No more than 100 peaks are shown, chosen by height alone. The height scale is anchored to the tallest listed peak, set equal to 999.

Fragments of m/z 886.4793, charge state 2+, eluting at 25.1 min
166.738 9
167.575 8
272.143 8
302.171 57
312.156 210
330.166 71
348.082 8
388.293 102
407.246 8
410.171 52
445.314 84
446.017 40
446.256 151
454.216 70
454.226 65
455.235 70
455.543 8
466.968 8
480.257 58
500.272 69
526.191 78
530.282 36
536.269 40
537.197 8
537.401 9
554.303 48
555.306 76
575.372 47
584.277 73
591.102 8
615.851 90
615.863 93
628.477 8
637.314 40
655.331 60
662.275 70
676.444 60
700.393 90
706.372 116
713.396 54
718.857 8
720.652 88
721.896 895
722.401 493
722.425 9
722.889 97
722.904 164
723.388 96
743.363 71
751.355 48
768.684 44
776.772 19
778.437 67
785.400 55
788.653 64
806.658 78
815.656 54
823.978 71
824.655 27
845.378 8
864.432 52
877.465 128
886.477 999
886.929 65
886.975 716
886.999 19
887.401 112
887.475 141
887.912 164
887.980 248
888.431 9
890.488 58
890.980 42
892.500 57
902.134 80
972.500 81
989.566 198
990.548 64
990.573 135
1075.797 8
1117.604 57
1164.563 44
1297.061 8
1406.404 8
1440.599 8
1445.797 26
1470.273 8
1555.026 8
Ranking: {"DTIPDLQVDTTQGKIK": 0.99}
Formula: C76H130N20O28 | Precursor error: +4.3 ppm | Intensity explained: 63% | Bond coverage: 8 of 15 | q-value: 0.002 | Observed mass: 1770.944 Da | Termini: one end was not made by the enzyme
Explained peaks: 302.171 is a3, 312.156 is b3-H2O, 330.166 is b3, 388.293 is y3, 445.314 is y4, 454.226 is internal-PDLQ, 615.851 is y11++, 637.314 is b6-H2O, 655.331 is b6, 713.396 is y13-NH3++, 721.896 is y13++, 722.401 is y13++ isotope, 722.904 is y13++ 2nd isotope, 778.437 is y14++, 864.432 is b8-H2O, 877.465 is precursor-H2O++, 886.477 is precursor++, 886.975 is precursor++ isotope, 887.475 is precursor++ 2nd isotope, 887.980 is precursor++ 3rd isotope, 890.488 is y8, 989.566 is y9, 990.573 is y9 isotope, 1117.604 is y10

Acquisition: The instrument was timsTOF Pro.